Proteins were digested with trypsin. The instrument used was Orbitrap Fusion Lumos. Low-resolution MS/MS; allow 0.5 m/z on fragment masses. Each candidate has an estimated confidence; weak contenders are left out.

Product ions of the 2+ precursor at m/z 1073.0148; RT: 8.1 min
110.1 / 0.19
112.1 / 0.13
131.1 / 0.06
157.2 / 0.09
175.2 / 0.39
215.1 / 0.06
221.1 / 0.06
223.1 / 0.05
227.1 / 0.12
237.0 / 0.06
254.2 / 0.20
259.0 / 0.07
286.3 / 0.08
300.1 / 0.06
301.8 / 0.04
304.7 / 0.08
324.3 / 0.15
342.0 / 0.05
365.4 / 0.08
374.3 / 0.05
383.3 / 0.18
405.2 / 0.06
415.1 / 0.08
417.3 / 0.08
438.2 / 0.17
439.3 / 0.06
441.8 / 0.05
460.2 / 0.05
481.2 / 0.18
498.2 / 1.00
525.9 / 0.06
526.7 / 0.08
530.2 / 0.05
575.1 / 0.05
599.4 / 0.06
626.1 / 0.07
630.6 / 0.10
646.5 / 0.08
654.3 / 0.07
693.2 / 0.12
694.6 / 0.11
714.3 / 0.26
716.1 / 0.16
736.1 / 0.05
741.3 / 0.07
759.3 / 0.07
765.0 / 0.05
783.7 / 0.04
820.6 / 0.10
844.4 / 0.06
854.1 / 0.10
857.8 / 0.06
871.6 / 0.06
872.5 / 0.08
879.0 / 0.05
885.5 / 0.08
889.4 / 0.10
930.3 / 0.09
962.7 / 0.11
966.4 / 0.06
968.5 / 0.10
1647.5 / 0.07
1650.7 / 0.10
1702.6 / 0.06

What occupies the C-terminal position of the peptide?
R (arginine).

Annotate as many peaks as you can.
m/z 175.2: y1+
m/z 498.2: y4+
m/z 714.3: y6+
m/z 930.3: y8+
m/z 254.2: b2+
m/z 383.3: b3+
m/z 759.3: b6+
m/z 872.5: b7+
m/z 157.2: y1-H2O+
m/z 286.3: y2-H2O+
m/z 481.2: y4-NH3+
m/z 237.0: b2-NH3+
m/z 365.4: b3-H2O+
m/z 741.3: b6-H2O+
m/z 968.5: b8-NH3+
m/z 844.4: a7+
m/z 110.1: imm. H

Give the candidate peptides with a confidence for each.
RPEFQTLLTESESEHGER
Probability: 99%

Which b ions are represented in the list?
b2, b3, b6 and b7.

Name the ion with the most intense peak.
mz=498.2; ion=y4+; description=the last 4 residues (HGER), charge 1+

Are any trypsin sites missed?
None.